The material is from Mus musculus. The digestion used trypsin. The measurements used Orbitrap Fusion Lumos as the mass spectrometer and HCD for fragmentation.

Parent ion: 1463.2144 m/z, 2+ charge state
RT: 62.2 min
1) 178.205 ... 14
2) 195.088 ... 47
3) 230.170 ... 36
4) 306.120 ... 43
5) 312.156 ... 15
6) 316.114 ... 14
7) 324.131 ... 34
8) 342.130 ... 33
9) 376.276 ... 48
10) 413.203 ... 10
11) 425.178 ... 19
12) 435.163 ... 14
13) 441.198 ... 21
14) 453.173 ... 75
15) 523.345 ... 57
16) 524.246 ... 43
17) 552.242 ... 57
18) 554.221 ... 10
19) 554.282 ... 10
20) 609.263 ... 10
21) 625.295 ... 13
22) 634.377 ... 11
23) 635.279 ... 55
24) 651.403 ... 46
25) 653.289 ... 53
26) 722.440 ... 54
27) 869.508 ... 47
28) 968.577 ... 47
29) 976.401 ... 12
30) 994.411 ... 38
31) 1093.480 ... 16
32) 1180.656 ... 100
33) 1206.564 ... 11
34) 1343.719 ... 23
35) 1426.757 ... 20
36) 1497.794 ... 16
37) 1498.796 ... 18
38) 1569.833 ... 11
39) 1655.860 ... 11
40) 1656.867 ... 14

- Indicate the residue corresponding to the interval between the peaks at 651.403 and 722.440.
  A gap of 71.037 fits alanine (A), residue mass 71.037.

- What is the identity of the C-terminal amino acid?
  Lysine, written K.

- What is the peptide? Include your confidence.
  HGEEVTPEDVLSAAM(ox)YPDVFAQFK(tmt) (very high, 99%)

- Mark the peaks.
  {"376.276": "y1", "523.345": "y2", "651.403": "y3", "722.440": "y4", "869.508": "y5", "968.577": "y6", "1180.656": "y8", "1343.719": "y9", "195.088": "b2", "324.131": "b3", "453.173": "b4", "552.242": "b5", "653.289": "b6", "994.411": "b9", "1093.480": "b10", "1206.564": "b11", "634.377": "y3-NH3", "1426.757": "y10-CH4SO", "1497.794": "y11-CH4SO", "1655.860": "y13-CH4SO", "306.120": "b3-H2O", "435.163": "b4-H2O", "635.279": "b6-H2O", "976.401": "b9-H2O", "425.178": "a4", "524.246": "a5", "625.295": "a6", "312.156": "int. PDV", "316.114": "int. GEE", "342.130": "int. PED", "441.198": "int. PEDV", "554.282": "int. PEDVL", "230.170": "whole tag", "1498.796": "y11-CH4SO isotope", "1656.867": "y13-CH4SO isotope"}

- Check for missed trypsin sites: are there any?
  The peptide contains none.

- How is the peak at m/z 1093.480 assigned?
  That's b10 at m/z 1093.480, in other words the first 10 residues (HGEEVTPEDV), charge 1+.

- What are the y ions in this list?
  y1, y2, y3, y4, y5, y6, y8 and y9.